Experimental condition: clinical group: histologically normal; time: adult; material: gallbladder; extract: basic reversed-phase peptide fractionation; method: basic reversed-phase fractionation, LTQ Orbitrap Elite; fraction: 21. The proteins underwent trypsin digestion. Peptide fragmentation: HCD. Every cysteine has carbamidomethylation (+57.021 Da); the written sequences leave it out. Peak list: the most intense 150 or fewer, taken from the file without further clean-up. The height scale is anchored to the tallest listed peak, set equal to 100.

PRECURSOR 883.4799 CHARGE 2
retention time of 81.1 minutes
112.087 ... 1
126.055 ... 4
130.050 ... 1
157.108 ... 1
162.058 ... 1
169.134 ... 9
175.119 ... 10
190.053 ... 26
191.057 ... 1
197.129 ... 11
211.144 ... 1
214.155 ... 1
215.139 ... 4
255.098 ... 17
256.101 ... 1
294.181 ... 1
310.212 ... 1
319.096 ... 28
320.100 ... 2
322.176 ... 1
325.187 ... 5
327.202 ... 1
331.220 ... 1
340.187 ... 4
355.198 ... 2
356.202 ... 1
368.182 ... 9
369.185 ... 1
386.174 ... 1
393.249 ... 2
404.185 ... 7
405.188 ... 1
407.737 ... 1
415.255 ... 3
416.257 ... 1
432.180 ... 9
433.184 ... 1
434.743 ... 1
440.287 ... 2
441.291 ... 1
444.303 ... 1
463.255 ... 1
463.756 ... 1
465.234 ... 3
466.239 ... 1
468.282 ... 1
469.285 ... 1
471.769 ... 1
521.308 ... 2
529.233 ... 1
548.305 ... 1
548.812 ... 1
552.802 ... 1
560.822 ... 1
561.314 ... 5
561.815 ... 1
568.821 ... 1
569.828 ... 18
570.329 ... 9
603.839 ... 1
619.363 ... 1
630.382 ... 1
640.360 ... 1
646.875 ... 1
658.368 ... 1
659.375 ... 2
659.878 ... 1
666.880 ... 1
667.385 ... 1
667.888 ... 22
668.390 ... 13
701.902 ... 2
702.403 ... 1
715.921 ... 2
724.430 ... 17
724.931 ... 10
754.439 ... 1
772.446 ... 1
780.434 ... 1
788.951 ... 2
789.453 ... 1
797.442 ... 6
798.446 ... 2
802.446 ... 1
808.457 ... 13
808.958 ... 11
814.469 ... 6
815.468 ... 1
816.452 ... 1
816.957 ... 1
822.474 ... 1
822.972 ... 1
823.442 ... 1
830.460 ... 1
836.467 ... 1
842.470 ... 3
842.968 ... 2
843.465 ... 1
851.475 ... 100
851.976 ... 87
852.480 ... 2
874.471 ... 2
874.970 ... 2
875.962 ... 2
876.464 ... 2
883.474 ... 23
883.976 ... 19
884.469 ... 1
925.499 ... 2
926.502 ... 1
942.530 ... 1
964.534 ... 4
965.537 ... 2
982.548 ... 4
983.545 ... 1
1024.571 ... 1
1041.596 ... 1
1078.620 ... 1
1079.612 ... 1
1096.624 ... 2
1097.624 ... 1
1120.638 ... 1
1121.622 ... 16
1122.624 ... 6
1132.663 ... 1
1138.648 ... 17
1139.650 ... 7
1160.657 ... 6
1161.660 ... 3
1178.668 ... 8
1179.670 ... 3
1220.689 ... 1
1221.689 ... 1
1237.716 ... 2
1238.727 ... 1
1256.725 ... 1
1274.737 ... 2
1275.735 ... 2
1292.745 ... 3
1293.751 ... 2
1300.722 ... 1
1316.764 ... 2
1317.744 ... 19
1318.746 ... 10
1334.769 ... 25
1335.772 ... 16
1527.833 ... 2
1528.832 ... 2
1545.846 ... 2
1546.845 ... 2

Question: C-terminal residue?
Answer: Arginine (R).

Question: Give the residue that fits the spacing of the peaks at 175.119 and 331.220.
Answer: The spacing of 156.101 matches arginine (R), whose residue mass is 156.101.

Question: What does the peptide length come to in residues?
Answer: 14 residues.

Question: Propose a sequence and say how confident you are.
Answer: [Acetyl]-M[Oxidation]EIPVPVQPSWLRR
Match probability: 99%
Other contenders: n/a

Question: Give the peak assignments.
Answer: 851.475 (precursor-CH4SO 2+) | 851.976 (precursor-CH4SO 2+ M+1) | 319.096 (b2) | 190.053 (b1) | 1334.769 (y11) | 883.474 (precursor 2+) | 667.888 (y11 2+) | 883.976 (precursor 2+ M+1) | 1317.744 (y11-NH3) | 569.828 (y9 2+) | 255.098 (b2-CH4SO) | 1138.648 (y9) | 724.430 (y12 2+) | 1121.622 (y9-NH3) | 1335.772 (y11 M+1) | 668.390 (y11 2+ M+1) | 197.129 (int. PV) | 724.931 (y12 2+ M+1) | 1318.746 (y11-NH3 M+1) | 175.119 (y1) | 368.182 (b3-CH4SO) | 570.329 (y9 2+ M+1) | 169.134 (int. PV-CO) | 432.180 (b3) | 1139.650 (y9 M+1) | 404.185 (a3) | 1122.624 (y9-NH3 M+1) | 814.469 (y6) | 797.442 (y6-NH3) | 325.187 (int. PVQ) | 561.314 (y9-NH3 2+) | 340.187 (int. EIP) | 465.234 (b4-CH4SO) | 659.375 (y11-NH3 2+) | 925.499 (y7-NH3) | 1527.833 (b13-CH4SO) | 874.471 (precursor-H2O 2+) | 874.970 (precursor-H2O 2+ M+1) | 320.100 (b2 M+1) | 393.249 (int. PVPV) | 1237.716 (y10) | 1528.832 (b13-CH4SO M+1) | 521.308 (int. PVPVQ) | 1316.764 (y11-H2O) | 788.951 (y13 2+) | 715.921 (y12-NH3 2+) | 798.446 (y6-NH3 M+1) | 852.480 (precursor-CH4SO 2+ M+2) | 529.233 (b4) | 815.468 (y6 M+1) | 1220.689 (y10-NH3) | 112.087 (immonium R-NH3) | 471.769 (y7 2+) | 561.815 (y9-NH3 2+ M+1) | 211.144 (int. IP) | 942.530 (y7) | 433.184 (b3 M+1) | 162.058 (a1) | 1120.638 (y9-H2O) | 789.453 (y13 2+ M+1) | 310.212 (int. IPV) | 640.360 (int. PSWLR) | 1238.727 (y10 M+1) | 191.057 (b1 M+1) | 256.101 (b2-CH4SO M+1) | 369.185 (b3-CH4SO M+1) | 780.434 (y13-NH3 2+) | 331.220 (y2) | 405.188 (a3 M+1) | 294.181 (int. PVP) | 1221.689 (y10-NH3 M+1) | 463.255 (y7-NH3 2+) | 659.878 (y11-NH3 2+ M+1) | 466.239 (b4-CH4SO M+1) | 444.303 (y3) | 560.822 (y9-H2O 2+) | 157.108 (y1-H2O) | 1041.596 (y8) | 463.756 (y7-NH3 2+ M+1) | 926.502 (y7-NH3 M+1) | 619.363 (y10 2+) | 322.176 (int. EIP-H2O) | 1024.571 (y8-NH3) | 630.382 (y4)

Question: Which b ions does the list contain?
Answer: b1, b2, b3 and b4.

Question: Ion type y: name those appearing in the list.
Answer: y1, y2, y3, y4, y6, y7, y8, y9, y10, y11, y12 and y13.

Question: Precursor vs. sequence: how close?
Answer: The calculated m/z is 883.4745, so the error is +6.1 ppm.

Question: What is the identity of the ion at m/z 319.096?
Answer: The annotation at m/z 319.096 is b2, which stands for the first 2 residues (ME), charge 1+.